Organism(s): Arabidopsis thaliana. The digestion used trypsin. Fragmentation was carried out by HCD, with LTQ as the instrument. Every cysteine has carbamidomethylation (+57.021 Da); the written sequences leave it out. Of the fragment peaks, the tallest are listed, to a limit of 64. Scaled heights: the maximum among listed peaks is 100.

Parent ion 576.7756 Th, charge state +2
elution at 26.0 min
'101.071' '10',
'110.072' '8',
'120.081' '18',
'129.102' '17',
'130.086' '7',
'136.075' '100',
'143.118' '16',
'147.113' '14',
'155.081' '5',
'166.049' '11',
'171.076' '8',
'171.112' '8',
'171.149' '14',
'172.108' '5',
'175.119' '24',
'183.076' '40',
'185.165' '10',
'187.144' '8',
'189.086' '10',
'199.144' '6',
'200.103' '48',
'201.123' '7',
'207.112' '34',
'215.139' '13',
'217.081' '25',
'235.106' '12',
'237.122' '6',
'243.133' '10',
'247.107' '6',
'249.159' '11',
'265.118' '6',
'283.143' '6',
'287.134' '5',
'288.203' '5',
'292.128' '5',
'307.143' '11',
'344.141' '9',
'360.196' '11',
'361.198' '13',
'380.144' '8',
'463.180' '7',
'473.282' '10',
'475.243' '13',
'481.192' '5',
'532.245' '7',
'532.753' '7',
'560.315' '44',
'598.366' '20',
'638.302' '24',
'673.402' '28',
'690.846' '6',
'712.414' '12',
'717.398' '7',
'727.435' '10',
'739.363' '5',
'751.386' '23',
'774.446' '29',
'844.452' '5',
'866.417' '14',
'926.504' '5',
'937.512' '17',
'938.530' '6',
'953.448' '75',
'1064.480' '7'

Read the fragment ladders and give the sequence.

The uncharged mass of the precursor at m/z 576.7756 (2+) is 1151.537 Da.

y series, C-terminal residue first, counted from water plus a proton (19.018):
y1 175.119: +156.101 = R
y2 361.198: +186.079 = W
y3 475.243: +114.045 = N
y4 638.302: +163.059 = Y
y5 751.386: +113.084 = L/I
y6 866.417: +115.031 = D
y7 953.448: +87.031 = S
Difference between MH+ and the last y ion: 199.10 = a gap, perhaps A + Q

b series, reading in from the N-terminus, initial value a proton (1.007):
b2 200.103: +199.096 = a gap, perhaps A + Q
b3 287.134: +87.031 = S

Reading, N- to C-terminus: (199.096 Da)SDLYNWR (unresolved stretches are given as masses). Any L could be I.

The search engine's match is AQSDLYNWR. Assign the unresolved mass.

AQ weighs 199.096, for the gap of 199.096.
Its calculated mass is 1151.536 Da, and the precursor gives 1151.537.

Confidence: high
Ions assigned:
m/z 175.119: y1+ +R
m/z 361.198: y2+ +W
m/z 475.243: y3+ +N
m/z 638.302: y4+ +Y
m/z 751.386: y5+ +L
m/z 866.417: y6+ +D
m/z 953.448: y7+ +S
m/z 200.103: b2+ +AQ
m/z 287.134: b3+ +S
m/z 1064.480: y8-NH3+
m/z 532.245: y8-H2O++
m/z 183.076: b2-NH3+
m/z 172.108: a2+
m/z 101.071: Imm-Q
m/z 136.075: Imm-Y